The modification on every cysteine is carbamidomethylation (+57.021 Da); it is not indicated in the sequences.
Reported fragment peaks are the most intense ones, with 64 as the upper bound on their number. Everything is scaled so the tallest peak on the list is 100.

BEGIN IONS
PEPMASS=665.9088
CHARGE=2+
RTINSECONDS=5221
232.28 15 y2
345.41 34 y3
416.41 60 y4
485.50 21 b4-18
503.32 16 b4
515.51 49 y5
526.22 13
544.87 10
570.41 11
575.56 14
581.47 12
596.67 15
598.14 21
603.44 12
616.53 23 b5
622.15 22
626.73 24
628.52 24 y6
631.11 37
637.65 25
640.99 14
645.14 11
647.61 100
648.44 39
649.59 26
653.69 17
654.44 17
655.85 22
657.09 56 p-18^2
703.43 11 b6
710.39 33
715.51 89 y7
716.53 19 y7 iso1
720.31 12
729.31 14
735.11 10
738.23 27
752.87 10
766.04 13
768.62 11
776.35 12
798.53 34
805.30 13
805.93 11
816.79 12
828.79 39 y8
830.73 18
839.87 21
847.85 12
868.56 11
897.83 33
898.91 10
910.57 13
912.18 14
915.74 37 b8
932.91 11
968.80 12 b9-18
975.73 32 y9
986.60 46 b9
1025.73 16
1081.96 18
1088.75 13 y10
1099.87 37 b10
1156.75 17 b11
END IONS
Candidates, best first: {"EILFLSLVALGR": "confident"}
Error: +0.8 ppm
Backbone bonds with an ion: 10 of 11
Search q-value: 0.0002
Species: Mus musculus
Order taken from the database: E1-I2

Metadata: The sample was obtained from Mus musculus. Part of a tissue atlas of mouse protein expression and phosphorylation across nine tissues. These runs hold brain protein expression profiled by GeLC-MS, with 12 gel slices, and testis phosphoproteome profiled by SCX fractionation and IMAC enrichment, with 12 fractions each injected twice. The sample: run type: fraction series; material: brain; extract: whole proteome, in-gel tryptic digest; fraction: 3. Protein digestion was performed with trypsin. MS instrument: LTQ Orbitrap | fragmentation: CID. Fragment masses are of low resolution, good to about 0.5 m/z.